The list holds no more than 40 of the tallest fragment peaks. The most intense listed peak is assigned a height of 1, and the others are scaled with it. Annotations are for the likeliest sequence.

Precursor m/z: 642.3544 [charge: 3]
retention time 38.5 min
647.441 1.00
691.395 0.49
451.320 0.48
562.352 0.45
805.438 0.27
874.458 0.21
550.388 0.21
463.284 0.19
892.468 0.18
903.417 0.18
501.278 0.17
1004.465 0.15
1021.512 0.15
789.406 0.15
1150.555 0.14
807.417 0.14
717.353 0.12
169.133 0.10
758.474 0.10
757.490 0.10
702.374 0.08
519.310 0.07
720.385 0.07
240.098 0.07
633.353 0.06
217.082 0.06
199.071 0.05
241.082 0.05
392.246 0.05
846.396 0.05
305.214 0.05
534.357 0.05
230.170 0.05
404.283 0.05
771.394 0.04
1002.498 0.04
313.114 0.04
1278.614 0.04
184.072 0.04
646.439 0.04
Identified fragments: {"647.44": "y3", "691.40": "b4", "451.32": "y1", "562.35": "b3", "805.44": "b5", "874.46": "b6-H2O", "550.39": "y2", "463.28": "b2", "892.47": "b6", "1021.51": "b7", "1150.56": "b8", "758.47": "y4-NH3", "757.49": "y4-H2O", "217.08": "int SE", "199.07": "int SE-H2O", "392.25": "b1", "305.21": "tag ion", "534.36": "a3", "1278.61": "b9"}
Hits:
1. [+304.2071]-SAVENSEEQPVK[+304.2071] (confidence 99%)
Modified residues: a TMTpro tag on the N-terminus and a TMTpro tag on K12; Theoretical neutral mass: 1924.0399 Da; Precursor mass error: +0.8 ppm; Bond coverage: 11 of 11; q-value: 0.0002; Protein match: PX domain-containing protein kinase-like protein (Pxk, Q4FZZ1); Species: Rattus norvegicus; Neutral mass: 1924.041 Da

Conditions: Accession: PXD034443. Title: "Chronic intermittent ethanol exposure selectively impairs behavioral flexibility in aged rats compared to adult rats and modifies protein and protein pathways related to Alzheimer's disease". This sample is of Rattus norvegicus origin. Sample details: material: hippocampus; time: young adult (8 weeks old at start); tmt mix: ethanol gavage and water gavage rats; fraction: 14. Protease used: trypsin. Data acquired on Q Exactive HF.